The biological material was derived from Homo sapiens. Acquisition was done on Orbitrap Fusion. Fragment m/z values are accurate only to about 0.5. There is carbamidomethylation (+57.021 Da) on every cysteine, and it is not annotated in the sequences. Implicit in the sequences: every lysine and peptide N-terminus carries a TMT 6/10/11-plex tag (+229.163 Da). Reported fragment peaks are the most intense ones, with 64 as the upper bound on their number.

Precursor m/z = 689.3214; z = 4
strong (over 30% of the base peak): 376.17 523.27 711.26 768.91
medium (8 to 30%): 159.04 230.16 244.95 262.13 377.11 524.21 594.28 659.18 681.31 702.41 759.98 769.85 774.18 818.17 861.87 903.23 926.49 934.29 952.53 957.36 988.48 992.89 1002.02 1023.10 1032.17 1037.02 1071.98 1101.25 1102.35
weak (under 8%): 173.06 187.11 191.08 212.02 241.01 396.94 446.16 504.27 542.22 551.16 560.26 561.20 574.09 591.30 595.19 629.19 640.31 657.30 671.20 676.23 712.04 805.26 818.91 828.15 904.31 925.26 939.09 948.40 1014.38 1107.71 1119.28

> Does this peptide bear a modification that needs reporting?
Yes. To report: phosphorylation on S1.

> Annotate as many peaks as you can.
  376.17 y1
  523.27 y2
  262.13 y2(2+)
  594.28 y3
  681.31 y4
  711.26 y12(2+)
  768.91 y13(2+)
  818.17 y14(2+)
  861.87 y15(2+)
  926.49 y16(2+)
  396.94 b1
  659.18 b3
  774.18 b4
  903.23 b5
  1119.28 b7
  1002.02 b16(2+)
  702.41 y12-H2O(2+)
  759.98 y13-H2O(2+)
  446.16 b2-H3PO4
  561.20 b3-H3PO4
  676.23 b4-H3PO4
  805.26 b5-H3PO4
  934.29 b6-H3PO4
  1101.25 b7-H2O
  957.36 b15-H2O(2+)
  992.89 b16-H2O(2+)
  988.48 b17-H3PO4(2+)
  1071.98 b18-H2O(2+)
  1032.17 b6 or b18-H3PO4(2+)
  377.11 y1 M+1
  524.21 y2 M+1
  595.19 y3 M+1
  904.31 b5 M+1
  1102.35 b7-H2O M+1

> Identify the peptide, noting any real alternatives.
S(ph)FDDEESVDGNRPSSAASAFK (confident, 99%)

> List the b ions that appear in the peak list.
b1, b3, b4, b5, b7 and b16.